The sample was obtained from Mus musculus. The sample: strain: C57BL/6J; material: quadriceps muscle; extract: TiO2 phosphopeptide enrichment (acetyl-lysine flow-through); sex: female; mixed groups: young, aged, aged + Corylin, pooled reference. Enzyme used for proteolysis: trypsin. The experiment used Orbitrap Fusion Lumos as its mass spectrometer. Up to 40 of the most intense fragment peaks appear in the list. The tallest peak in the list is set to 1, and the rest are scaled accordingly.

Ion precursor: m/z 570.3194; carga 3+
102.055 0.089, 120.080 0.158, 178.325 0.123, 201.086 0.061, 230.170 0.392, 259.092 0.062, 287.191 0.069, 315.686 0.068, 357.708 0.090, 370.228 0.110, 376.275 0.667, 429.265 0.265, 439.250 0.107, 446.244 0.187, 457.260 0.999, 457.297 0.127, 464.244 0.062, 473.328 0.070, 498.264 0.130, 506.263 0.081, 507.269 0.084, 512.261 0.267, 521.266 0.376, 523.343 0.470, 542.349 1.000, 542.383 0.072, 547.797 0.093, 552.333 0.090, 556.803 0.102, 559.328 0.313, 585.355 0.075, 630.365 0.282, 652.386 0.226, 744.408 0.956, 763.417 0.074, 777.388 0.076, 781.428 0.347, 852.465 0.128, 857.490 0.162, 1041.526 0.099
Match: (+229.16)-TDIANLAEEFK(+229.16)
Certainty: high, 99%
Competing matches: none
PTMs: a TMT 6/10/11-plex tag on the N-terminus and a TMT 6/10/11-plex tag on K11
Precursor error: -5.0 ppm
Matched intensity: 50%
Bonds covered: 9 of 10
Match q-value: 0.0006
Organism: Mus musculus
Precursor neutral mass: 1707.936 Da
Explained peaks: {"imm(E)": 102.06, "imm(F)": 120.08, "internal-AE": 201.09, "intact tag": 230.17, "internal-EE": 259.09, "y1": 376.28, "b2": 446.24, "y2": 523.34, "b3": 559.33, "b4": 630.37, "y3": 652.39, "b5": 744.41, "y4-H2O": 763.42, "y4": 781.43, "y5": 852.47, "b6": 857.49}